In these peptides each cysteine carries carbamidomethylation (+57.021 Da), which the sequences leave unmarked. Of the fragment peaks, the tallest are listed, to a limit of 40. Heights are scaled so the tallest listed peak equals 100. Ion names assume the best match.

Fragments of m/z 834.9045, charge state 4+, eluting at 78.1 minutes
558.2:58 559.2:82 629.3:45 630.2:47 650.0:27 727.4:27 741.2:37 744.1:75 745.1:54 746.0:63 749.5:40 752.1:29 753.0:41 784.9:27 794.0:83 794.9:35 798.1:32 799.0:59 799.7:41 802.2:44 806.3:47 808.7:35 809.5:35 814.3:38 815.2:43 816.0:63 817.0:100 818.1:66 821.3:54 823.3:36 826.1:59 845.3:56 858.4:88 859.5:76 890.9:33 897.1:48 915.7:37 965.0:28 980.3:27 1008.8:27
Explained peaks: 558.2 is y6, 629.3 is y7, 845.3 is y9, 915.7 is y19²⁺, 980.3 is y20²⁺, 559.2 is b6, 630.2 is b7, 858.4 is b9
Peptide call: [Acetyl]-STDAAAADIPVPQVEATADPVVETTTDAPAGDAK
Confidence in the match: 90%
Mods: acetylation on the N-terminus | Elemental formula: C141H226N36O57 | Calculated mass: 3335.5893 Da | Error: -0.1 ppm | Backbone bonds with an ion: 8 of 33 | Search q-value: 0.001 | Order taken from the database: S1-A6, D8-I9, P10-V14, A16-T25, T26-D27, P29-K34

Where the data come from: For digestion, trypsin was used. Ion dissociation was performed by CID. Fragment m/z values are accurate only to about 0.5.